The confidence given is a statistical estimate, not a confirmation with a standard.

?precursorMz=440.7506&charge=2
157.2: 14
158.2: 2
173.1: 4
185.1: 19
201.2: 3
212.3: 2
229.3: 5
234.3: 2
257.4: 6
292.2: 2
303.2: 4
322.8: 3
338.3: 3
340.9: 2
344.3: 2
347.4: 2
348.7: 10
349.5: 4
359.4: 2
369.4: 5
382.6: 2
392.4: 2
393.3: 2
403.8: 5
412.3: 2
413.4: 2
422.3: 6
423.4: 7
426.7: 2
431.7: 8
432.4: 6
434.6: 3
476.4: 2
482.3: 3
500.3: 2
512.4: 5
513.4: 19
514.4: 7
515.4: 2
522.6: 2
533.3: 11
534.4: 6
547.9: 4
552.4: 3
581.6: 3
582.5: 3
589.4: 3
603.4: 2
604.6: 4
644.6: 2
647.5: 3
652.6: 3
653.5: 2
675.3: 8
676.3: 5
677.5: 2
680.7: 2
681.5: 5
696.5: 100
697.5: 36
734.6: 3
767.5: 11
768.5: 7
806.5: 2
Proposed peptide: LAYWISK (almost certain)
Chemical formula: C44H65N9O10; Calculated monoisotopic mass: 879.4854 Da; Error: +1.4 ppm; Matched intensity: 53%; Bond coverage: 6 of 6; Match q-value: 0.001; Measured neutral mass: 879.487 Da; Order not shown by the fragments: none
Peak annotations: 157.2 a_2, 185.1 b_2, 234.3 y_2, 347.4 y_3, 348.7 y_5(2+), 431.7 precursor-H2O(2+), 533.3 y_4, 647.5 b_5, 696.5 y_5, 697.5 y_5+i, 734.6 b_6, 767.5 y_6

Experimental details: The study's record names Bathymodiolus thermophilus and Bathymodiolus azoricus. Sample conditions: material: gill tissue. Cleaved with trypsin. Low-resolution MS/MS; allow 0.5 m/z on fragment masses.